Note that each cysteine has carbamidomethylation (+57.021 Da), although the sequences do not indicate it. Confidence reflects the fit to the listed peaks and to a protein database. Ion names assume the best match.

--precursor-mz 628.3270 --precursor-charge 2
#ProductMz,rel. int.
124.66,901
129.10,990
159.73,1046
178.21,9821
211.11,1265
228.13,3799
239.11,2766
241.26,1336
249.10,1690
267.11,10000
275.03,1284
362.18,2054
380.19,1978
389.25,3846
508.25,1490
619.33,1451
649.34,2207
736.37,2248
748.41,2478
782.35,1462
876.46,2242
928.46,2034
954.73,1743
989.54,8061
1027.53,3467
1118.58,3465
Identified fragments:
- 389.25: y(2) +K(+114.04)K
- 649.34: y(4) +EM
- 748.41: y(5) +V
- 876.46: y(6) +Q
- 989.54: y(7) +L
- 1118.58: y(8) +E
- 267.11: b(2) +HE
- 380.19: b(3) +L
- 508.25: b(4) +Q
- 736.37: b(6) +VE
- 129.10: y(1)-H2O
- 249.10: b(2)-H2O
- 362.18: b(3)-H2O
- 239.11: a(2)
- 619.33: p-H2O(2+)
- 228.13: int. QV
Rank 1: HELQVEMK(+114.04)K [0.90]; else HELQVEMKK(+114.04) [0.10]
Elemental formula: C53H90N16O17S
Precursor error: +0.3 ppm
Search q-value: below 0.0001
Species: Homo sapiens
Order taken from the database: K8-K9

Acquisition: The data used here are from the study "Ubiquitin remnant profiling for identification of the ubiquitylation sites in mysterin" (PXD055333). Organism of origin: Homo sapiens. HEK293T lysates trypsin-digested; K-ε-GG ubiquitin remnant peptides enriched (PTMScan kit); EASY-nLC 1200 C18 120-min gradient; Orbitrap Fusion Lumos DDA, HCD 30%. Experimental condition: strain: HEK293T; material: cells; genotype: mysterin ATPase mutant (K2426A/K2775A) overexpression; extract: K-ε-GG ubiquitin remnant peptide enrichment. Protease: trypsin. Instrument = Orbitrap Fusion Lumos; fragmentation = HCD.